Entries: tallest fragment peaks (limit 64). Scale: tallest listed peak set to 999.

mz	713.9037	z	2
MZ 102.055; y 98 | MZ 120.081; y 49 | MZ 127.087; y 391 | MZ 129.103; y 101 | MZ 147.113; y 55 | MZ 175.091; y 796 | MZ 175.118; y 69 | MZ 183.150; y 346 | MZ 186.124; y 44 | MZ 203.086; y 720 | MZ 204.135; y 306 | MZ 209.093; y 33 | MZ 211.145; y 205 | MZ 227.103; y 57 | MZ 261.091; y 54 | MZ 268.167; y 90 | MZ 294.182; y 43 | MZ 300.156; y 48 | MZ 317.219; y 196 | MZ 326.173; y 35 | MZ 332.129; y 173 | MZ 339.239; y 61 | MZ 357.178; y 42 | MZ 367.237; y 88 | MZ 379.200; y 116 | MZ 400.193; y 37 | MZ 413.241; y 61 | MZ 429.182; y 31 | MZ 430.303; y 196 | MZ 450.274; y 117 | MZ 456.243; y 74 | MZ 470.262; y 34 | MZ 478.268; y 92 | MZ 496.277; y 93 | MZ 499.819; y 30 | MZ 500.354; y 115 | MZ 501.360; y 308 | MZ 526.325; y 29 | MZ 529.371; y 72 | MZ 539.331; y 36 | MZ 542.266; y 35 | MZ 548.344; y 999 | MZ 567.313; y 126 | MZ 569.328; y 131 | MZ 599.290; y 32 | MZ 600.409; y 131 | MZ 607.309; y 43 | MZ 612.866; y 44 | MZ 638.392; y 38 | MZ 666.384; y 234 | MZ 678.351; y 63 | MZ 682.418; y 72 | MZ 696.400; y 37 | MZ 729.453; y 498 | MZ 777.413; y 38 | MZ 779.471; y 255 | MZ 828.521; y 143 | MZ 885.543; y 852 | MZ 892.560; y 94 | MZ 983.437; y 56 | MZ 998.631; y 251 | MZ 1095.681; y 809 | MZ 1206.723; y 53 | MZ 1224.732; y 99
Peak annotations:
147.113	y1
204.135	y2
317.219	y3
430.303	y4
529.371	y5
600.409	y6
729.453	y7
828.521	y8
885.543	y9
998.631	y10
499.819	y10++
1095.681	y11
548.344	y11++
1224.732	y12
612.866	y12++
203.086	b2
332.129	b3
429.182	b4
542.266	b5
599.290	b6
129.103	y1-H2O
186.124	y2-H2O
1206.723	y12-H2O
175.091	a2
183.150	int. PL-CO
209.093	int. EP-H2O
211.145	int. PL
227.103	int. EP
261.091	int. ME
268.167	int. PLG
300.156	int. VEA
357.178	int. GVEA
367.237	int. PLGV
413.241	int. EAVI
496.277	int. PLGVE
567.313	int. PLGVEA
102.055	imm(E)
Sequence: AMEPLGVEAVIIGK - confident
Mods: none
Calculated mass: 1425.7901 Da
Precursor error: +1.9 ppm
Cleavages seen: 12 of 13
From protein: 1-(5-phosphoribosyl)-5-[(5-phosphoribosylamino)methylideneamino] imidazole-4-carboxamide isomerase (hisA, A0A1M6IUJ5)
Residues: 210-223
Stretches of unproven order: A1-M2

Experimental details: The analysed material came from Desulfofundulus sp. TPOSR. The sample: strain: TPOSR (DSM 110707); genome: GCF_011393055.1; material: cells; treatment: lactate (20 mM) as electron donor; time: mid-exponential phase. Proteins were subjected to digestion with trypsin. Precursors were fragmented using HCD; instrument: Orbitrap Exploris 480.